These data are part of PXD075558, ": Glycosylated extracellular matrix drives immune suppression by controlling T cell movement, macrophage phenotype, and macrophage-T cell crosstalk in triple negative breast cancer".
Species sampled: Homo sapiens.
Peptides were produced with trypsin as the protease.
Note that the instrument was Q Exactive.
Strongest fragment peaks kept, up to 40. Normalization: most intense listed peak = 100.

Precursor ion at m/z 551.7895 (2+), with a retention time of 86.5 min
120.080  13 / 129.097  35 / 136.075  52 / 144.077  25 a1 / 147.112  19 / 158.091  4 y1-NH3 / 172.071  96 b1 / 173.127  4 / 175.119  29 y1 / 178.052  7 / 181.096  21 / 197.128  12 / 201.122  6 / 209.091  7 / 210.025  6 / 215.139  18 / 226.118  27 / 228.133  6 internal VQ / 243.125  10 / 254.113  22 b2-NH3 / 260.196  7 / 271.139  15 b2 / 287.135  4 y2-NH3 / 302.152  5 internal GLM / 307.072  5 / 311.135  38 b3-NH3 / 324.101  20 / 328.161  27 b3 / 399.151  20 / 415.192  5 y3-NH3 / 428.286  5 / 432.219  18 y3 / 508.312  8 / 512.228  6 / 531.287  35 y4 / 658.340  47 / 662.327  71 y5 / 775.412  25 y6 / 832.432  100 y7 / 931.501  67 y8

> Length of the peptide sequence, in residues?
A total of 9 residues.

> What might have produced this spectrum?
[Carbamyl]-QVGLMVQER (prob. 85%); other (prob. 15%)

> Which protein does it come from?
Alpha-aminoadipic semialdehyde dehydrogenase (ALDH7A1, P49419), residues 281 to 289.